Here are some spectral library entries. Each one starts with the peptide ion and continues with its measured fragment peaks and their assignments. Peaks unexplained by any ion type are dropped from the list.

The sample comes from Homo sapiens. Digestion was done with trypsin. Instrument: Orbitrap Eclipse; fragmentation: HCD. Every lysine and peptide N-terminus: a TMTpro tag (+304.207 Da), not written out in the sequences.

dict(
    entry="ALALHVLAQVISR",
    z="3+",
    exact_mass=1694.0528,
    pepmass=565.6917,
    mzs=[110.071, 175.119, 200.103, 209.140, 213.160, 228.134, 237.135, 245.124, 262.151, 299.171, 305.214, 313.187, 348.257, 358.209, 375.235, 376.252, 405.762, 412.255, 455.296, 474.303, 489.336, 532.379, 560.373, 602.362, 645.463, 673.400, 673.457, 786.483, 885.552, 1022.610, 1135.694],
    intensities=[999, 115, 73, 109, 45, 31, 64, 57, 44, 74, 47, 118, 39, 45, 34, 182, 207, 110, 54, 44, 305, 52, 902, 105, 96, 280, 941, 663, 411, 154, 35],
    ann=["imm H", "y1", "int(AQ)", "int(HV-CO)", "int(VL)", "int(QV)", "int(HV)", "y2-NH3", "y2", "int(AQV)", "cleaved tag", "int(LAQ)", "a1", "y3-NH3", "y3", "b1", "b5 2+", "int(VLAQ)", "b6 2+", "y4", "b2", "a3", "b3", "y5", "a4", "y6", "b4", "y7", "y8", "y9", "y10"]
)
Certainty: secure, 99%

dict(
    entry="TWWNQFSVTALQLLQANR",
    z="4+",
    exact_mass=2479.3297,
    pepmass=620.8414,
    mzs=[120.081, 159.091, 175.119, 242.150, 305.214, 360.199, 406.262, 471.231, 488.257, 592.342, 601.341, 714.425, 750.427, 778.422, 825.459, 842.484, 892.463, 955.568, 1020.523, 1127.651],
    intensities=[352, 699, 315, 293, 235, 328, 596, 209, 892, 974, 999, 723, 219, 836, 173, 447, 324, 285, 252, 244],
    ann=["imm F", "imm W", "y1", "int(LQ)", "cleaved tag", "y3", "b1", "y4-NH3", "y4", "b2", "y5", "y6", "a3", "b3", "y7-NH3", "y7", "b4", "y8", "b5", "y10"]
)
Certainty: secure, 99%

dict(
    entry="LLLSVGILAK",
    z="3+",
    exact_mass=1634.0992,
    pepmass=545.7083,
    mzs=[187.108, 244.129, 305.215, 366.253, 390.304, 418.299, 451.320, 503.388, 522.357, 531.383, 616.472, 635.442, 644.467, 713.488, 731.499, 805.547, 812.557, 830.567, 887.589, 1000.673],
    intensities=[49, 45, 152, 67, 115, 436, 621, 43, 926, 708, 50, 422, 574, 567, 764, 77, 118, 103, 999, 78],
    ann=["int(SV)", "int(SVG)", "cleaved tag", "y4-NH3 2+", "a1", "b1", "y1", "a2", "y2", "b2", "a3", "y3", "b3", "b4-H2O", "b4", "y5", "b5-H2O", "b5", "b6", "b7"]
)
Certainty: secure, 99%

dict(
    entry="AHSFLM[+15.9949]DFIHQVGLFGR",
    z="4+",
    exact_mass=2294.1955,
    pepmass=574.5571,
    mzs=[110.071, 120.081, 158.092, 175.119, 207.113, 215.114, 235.108, 257.159, 263.069, 266.125, 291.670, 300.675, 348.257, 362.182, 365.204, 374.210, 376.252, 379.209, 410.139, 430.752, 513.311, 549.314, 561.782, 600.343, 648.383, 747.412, 759.418, 776.441, 913.500, 1026.583],
    intensities=[999, 425, 74, 101, 125, 59, 76, 265, 59, 97, 247, 219, 112, 96, 138, 110, 648, 99, 60, 61, 157, 367, 242, 99, 378, 61, 112, 329, 268, 75],
    ann=["imm H", "imm F", "y1-NH3", "y1", "int(SF-CO)", "y2-NH3", "int(SF)", "b2 2+", "int(M[+15.9949]D)", "int(HQ)", "b3-H2O 2+", "b3 2+", "a1", "y3-NH3", "b4-H2O 2+", "b4 2+", "b1", "y3", "int(M[+15.9949]DF)", "b5 2+", "b2", "y5", "b7 2+", "b3", "y6", "b4", "y7-NH3", "y7", "y8", "y9"]
)
Certainty: secure, 99%

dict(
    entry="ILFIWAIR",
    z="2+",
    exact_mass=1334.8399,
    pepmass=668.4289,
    mzs=[175.119, 418.299, 531.383, 678.451, 791.536, 977.618],
    intensities=[999, 902, 857, 799, 788, 697],
    ann=["y1", "b1", "b2", "b3", "b4", "b5"]
)
Certainty: secure, 99%